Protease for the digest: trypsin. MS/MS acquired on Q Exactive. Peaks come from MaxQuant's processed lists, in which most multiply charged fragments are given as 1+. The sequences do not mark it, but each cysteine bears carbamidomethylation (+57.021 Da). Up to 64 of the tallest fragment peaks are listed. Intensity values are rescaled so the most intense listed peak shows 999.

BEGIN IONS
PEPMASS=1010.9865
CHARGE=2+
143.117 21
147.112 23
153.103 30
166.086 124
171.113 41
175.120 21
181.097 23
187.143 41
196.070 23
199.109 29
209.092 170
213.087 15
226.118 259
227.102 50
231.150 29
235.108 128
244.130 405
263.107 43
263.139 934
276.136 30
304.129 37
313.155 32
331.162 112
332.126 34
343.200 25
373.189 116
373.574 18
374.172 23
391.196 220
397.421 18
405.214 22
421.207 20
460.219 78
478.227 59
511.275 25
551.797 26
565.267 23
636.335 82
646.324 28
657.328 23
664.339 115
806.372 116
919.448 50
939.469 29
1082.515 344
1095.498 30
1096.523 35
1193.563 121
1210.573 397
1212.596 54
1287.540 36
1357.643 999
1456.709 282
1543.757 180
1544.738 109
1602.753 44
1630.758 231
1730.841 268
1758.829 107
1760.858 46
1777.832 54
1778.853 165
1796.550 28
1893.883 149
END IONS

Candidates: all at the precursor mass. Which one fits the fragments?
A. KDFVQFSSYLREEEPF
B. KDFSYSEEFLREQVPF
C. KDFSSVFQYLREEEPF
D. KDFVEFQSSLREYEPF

Result: C, KDFSSVFQYLREEEPF. Tally of matched b and y ions: 11 for A, 9 for B, 18 for C and 7 for D.

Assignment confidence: fairly high, 90%
Lower-ranked matches: DKFSSVFQYLREEEPF: very low, 10%
Ions assigned under the best match: 166.086 (y1), 226.118 (b2-H2O), 227.102 (b2-NH3), 235.108 (internal FS), 244.130 (b2), 263.139 (y2), 276.136 (internal FQ), 373.189 (b3-H2O), 374.172 (b3-NH3), 391.196 (b3), 405.214 (internal QYL), 421.207 (internal FSSV), 460.219 (b4-H2O), 478.227 (b4), 565.267 (b5), 636.335 (a6), 646.324 (b6-H2O), 664.339 (b6), 806.372 (y6), 919.448 (y7), 939.469 (b8), 1082.515 (y8), 1193.563 (y9-NH3), 1210.573 (y9), 1357.643 (y10), 1456.709 (y11), 1543.757 (y12), 1630.758 (y13), 1730.841 (a14), 1758.829 (b14), 1777.832 (y14)